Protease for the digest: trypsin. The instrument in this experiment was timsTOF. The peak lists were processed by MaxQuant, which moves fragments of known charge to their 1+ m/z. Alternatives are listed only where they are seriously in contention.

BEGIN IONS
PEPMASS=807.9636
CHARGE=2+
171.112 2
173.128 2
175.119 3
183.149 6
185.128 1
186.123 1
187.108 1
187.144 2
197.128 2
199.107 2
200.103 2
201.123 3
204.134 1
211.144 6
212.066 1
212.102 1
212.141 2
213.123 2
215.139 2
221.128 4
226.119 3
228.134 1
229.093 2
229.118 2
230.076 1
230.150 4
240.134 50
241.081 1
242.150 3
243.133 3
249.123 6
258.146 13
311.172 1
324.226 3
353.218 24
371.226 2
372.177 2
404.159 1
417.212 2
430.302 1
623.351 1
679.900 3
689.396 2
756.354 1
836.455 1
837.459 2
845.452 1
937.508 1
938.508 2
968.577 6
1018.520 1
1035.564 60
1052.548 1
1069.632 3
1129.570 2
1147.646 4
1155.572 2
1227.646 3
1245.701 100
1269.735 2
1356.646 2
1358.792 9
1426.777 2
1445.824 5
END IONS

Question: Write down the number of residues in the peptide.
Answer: The peptide has 14 residues.

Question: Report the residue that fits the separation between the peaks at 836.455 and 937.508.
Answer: With a residue mass of 101.048, threonine (T) matches the gap of 101.053.

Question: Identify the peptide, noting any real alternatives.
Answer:
#1 (cam)-ISLPLPTFSSLNLR: probable

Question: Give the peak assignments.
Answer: b1 at 171.112 | y1 at 175.119 | a2 at 230.150 | b2-H2O at 240.134 | b2 at 258.146 | int LPL at 324.226 | b3-H2O at 353.218 | b3 at 371.226 | y6 at 689.396 | y7 at 836.455 | y8 at 937.508 | y10 at 1147.646 | y13-H2O at 1426.777

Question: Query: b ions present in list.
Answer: b1, b2 and b3.

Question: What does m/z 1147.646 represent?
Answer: That's y10 at m/z 1147.646, in other words the last 10 residues (LPTFSSLNLR), charge 1+.

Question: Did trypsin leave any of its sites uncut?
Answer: No missed sites.

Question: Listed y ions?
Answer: y1, y6, y7, y8 and y10.